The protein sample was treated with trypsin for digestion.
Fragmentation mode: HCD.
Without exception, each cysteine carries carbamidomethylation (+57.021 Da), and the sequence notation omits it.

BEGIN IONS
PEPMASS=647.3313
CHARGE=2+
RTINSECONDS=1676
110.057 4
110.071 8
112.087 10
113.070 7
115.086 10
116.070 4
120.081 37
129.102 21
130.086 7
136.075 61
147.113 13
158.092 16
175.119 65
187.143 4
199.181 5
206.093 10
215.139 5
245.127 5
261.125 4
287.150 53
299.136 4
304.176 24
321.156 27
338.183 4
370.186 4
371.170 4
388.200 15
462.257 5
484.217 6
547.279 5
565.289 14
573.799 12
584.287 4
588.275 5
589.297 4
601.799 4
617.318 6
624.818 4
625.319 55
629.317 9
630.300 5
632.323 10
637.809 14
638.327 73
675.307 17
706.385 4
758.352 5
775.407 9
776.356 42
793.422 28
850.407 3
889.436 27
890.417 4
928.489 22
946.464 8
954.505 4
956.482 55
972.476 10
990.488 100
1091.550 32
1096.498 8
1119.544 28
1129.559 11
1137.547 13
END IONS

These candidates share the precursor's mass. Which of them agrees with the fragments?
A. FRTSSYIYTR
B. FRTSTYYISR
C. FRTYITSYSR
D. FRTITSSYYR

Best fit: D

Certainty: high
Peak annotations:
112.087  immonium R-NH3
120.081  immonium F
136.075  immonium Y
158.092  y1-NH3+
175.119  y1+
187.143  internal-TI-CO
215.139  internal-TI
287.150  b2-NH3+
304.176  b2+
321.156  y2-NH3+
338.183  y2+
388.200  b3-NH3+
484.217  y3-NH3+
565.289  y9-NH3++
573.799  y9++
588.275  y4+
638.327  parent-H2O++
675.307  y5+
706.385  b6+
758.352  y6-H2O+
775.407  b7-H2O+
776.356  y6+
793.422  b7+
889.436  y7+
928.489  a8+
956.482  b8+
972.476  y8-H2O+
990.488  y8+
1091.550  a9+
1119.544  b9+
1129.559  y9-NH3+